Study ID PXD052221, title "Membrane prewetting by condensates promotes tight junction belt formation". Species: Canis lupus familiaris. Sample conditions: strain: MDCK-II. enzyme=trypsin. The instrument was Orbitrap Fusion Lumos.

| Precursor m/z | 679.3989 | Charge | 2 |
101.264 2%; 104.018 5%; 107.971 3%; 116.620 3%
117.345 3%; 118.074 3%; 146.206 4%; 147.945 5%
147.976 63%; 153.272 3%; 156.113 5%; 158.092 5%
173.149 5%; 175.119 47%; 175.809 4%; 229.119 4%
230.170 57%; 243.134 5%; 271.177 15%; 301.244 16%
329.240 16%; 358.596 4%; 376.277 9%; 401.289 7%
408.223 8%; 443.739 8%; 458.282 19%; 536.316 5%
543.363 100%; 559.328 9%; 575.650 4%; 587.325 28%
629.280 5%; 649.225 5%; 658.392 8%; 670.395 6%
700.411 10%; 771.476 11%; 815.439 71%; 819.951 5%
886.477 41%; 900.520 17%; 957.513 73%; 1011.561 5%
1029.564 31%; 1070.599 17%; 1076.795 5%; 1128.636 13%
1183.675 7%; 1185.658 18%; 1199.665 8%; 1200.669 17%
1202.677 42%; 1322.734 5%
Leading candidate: [TMT6plex]-VEEIDAAILR
Probability: 0.99
Alternative assignments: none in contention
Modifications: a TMT 6/10/11-plex tag on the N-terminus | Share of listed intensity explained: 70% | Cleavages seen: 9 of 9 | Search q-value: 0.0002 | Precursor neutral mass: 1356.783 Da | Order not shown by the fragments: none
Identified fragments:
175.119	y1
401.289	y3
543.363	y5
658.392	y6
771.476	y7
900.520	y8
1029.564	y9
329.240	b1
458.282	b2
587.325	b3
700.411	b4
815.439	b5
886.477	b6
957.513	b7
1070.599	b8
1183.675	b9
158.092	y1-NH3
271.177	y2-NH3
1011.561	y9-H2O
301.244	a1
559.328	a3
670.395	prec-H2O 2+
229.119	internal ID
243.134	internal EI
230.170	tag ion